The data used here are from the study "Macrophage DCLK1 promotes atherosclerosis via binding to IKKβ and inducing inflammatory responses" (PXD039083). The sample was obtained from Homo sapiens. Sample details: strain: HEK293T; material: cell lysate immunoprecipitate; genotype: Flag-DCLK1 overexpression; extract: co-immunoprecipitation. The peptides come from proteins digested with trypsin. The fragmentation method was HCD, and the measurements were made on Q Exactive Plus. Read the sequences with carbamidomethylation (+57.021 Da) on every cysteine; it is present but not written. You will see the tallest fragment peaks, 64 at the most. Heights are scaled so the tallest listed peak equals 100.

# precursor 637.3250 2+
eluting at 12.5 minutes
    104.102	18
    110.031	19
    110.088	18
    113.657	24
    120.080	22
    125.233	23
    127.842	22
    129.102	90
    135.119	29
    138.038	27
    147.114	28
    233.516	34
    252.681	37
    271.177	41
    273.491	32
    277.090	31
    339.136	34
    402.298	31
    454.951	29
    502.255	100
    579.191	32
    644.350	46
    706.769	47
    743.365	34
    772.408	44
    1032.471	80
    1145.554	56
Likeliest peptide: KLCELQPEEK
Match probability: 99%
Mods: only the fixed ones | Formula: C54H92N14O19S | Mass error: -2.3 ppm | Share of listed intensity explained: 43% | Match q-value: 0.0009 | Order taken from the database: C3-L5, P7-E9
Ions assigned:
ion	m/z
y1	147.11
y4	502.26
y8	1032.47
y9	1145.55
b5	644.35
b6	772.41
y1-H2O	129.10